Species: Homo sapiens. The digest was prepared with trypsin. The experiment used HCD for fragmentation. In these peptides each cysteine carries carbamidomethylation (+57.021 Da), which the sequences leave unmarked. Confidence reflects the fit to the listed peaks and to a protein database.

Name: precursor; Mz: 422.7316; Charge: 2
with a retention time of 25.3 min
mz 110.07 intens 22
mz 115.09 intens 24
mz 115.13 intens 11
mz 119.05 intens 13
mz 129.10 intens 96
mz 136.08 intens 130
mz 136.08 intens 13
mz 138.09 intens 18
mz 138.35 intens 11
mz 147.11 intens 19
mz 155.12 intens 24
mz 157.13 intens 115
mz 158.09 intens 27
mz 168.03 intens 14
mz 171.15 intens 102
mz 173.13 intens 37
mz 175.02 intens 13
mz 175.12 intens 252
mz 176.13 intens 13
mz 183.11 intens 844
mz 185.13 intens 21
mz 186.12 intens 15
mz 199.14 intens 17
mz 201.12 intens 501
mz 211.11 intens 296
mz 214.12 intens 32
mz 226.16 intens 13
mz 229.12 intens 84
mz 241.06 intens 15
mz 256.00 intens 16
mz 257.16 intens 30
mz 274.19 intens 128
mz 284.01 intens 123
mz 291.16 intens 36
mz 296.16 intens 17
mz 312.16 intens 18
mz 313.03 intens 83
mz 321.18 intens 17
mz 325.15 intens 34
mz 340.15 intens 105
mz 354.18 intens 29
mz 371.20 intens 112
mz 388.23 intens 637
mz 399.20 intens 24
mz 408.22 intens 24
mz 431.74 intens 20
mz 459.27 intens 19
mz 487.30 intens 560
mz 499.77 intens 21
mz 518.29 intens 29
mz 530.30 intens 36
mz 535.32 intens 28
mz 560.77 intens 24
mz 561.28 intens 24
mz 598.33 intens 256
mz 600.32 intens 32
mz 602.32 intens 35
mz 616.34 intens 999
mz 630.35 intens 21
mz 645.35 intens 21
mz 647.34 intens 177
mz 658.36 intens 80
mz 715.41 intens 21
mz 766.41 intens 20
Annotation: y(1)-NH3 (158.09); y(1) (175.12); int VN-CO (186.12); a(2) (201.12); b(2)-H2O (211.11); int VN (214.12); b(2) (229.12); y(2)-NH3 (257.16); y(2) (274.19); b(3)-H2O (340.15); y(3)-NH3 (371.20); y(3) (388.23); y(4) (487.30); y(5)-H2O (598.33); y(5) (616.34); y(6) (715.41)
Peptide candidates:
1. Q[Deamidated]VEVNVR (confident, 99%)
PTMs: deamidation on Q1 | Chemical formula: C35H61N11O13 | Theoretical neutral mass: 843.4450 Da | Explained intensity: 61% | Organism: Homo sapiens | Residues the ladder does not order: none